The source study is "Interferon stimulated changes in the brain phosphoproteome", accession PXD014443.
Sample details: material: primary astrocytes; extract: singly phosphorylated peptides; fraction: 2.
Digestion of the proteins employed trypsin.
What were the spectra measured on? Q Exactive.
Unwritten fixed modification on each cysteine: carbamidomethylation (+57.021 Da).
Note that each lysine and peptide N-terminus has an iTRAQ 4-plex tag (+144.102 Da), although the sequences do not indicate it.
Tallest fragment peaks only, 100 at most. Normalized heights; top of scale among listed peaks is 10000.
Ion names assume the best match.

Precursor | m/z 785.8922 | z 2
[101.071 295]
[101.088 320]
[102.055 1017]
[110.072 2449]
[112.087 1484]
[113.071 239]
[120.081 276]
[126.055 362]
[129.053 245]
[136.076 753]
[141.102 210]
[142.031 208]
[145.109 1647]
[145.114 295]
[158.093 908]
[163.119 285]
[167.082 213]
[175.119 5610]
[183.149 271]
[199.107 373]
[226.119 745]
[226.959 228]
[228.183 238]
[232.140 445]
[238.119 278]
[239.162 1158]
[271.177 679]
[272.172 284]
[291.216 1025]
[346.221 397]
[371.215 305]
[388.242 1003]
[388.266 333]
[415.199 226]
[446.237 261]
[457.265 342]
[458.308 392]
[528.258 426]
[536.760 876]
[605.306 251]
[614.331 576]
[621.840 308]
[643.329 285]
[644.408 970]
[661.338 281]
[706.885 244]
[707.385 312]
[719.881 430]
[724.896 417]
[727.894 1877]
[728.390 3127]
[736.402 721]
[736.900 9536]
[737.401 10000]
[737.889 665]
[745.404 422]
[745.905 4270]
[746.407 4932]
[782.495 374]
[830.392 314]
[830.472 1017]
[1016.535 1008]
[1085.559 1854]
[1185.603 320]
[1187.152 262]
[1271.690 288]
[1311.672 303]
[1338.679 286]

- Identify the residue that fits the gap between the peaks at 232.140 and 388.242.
  The peaks are 156.102 apart, matching arginine (R) with residue mass 156.101.

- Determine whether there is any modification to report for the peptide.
  Modified: yes (phosphorylation on S3).

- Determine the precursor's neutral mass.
  The calculation (m/z − 1.00728) × 2 returns 1569.770 Da.

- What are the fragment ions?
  {"175.119": "y1 +R", "458.308": "y4 +GLL", "644.408": "y6 +VS", "830.472": "y8 +GE", "1016.535": "y10 +GE", "232.140": "b1 +S", "388.242": "b2 +R", "158.093": "y1-NH3", "271.177": "y2-NH3", "1085.559": "y11-H3PO4", "371.215": "b2-NH3", "457.265": "b3-H3PO4", "643.329": "b5-H3PO4", "415.199": "b7-H3PO4²⁺", "536.760": "b10-H3PO4²⁺", "1185.603": "b11-H3PO4", "736.900": "prec-H3PO4²⁺", "102.055": "imm(E)", "112.087": "imm(R-NH3)", "145.109": "intact tag", "737.401": "prec-H3PO4²⁺ M+1"}

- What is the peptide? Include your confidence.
  1. SRS(ph)GEGEVSGLLR	0.99